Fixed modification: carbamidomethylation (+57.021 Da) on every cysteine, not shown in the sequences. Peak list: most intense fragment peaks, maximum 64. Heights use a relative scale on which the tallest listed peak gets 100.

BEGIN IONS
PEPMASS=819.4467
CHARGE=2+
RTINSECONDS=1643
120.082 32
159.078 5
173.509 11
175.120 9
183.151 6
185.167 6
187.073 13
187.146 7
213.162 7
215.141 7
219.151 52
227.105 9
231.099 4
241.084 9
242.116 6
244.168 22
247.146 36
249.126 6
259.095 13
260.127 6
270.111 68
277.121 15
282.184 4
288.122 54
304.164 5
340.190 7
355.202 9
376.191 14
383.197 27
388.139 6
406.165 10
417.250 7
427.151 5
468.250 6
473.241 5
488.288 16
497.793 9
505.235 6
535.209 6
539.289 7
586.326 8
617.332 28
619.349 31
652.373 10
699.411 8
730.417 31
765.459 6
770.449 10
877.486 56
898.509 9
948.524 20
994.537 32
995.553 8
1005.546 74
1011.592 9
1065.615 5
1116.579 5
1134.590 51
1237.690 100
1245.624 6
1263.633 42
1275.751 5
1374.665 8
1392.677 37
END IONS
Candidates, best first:
- DATIPELQALLNDPK, probability 0.99
Formula: C72H120N18O25; Monoisotopic mass: 1636.8672 Da; Share of listed intensity explained: 35%; Cleavages seen: 10 of 14; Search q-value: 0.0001; Taxon: Saccharomyces cerevisiae; Observed mass: 1636.879 Da
Fragment assignments: 159.078 = a2, 187.073 = b2, 244.168 = y2, 260.127 = a3, 270.111 = b3-H2O, 288.122 = b3, 340.190 = int IPE, 383.197 = b4-H2O, 468.250 = int PELQ, 473.241 = y4, 539.289 = int PELQA, 586.326 = y5, 619.349 = y11++, 652.373 = int PELQAL, 699.411 = y6, 770.449 = y7, 898.509 = y8, 1011.592 = y9, 1237.690 = y11

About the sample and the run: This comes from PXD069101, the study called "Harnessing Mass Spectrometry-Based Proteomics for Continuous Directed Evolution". Taxonomy: Saccharomyces cerevisiae. Recorded for this sample: method: nano C18 LC, Orbitrap Fusion DDA, label-free. Proteolysis: trypsin. For these spectra the fragmentation method was HCD.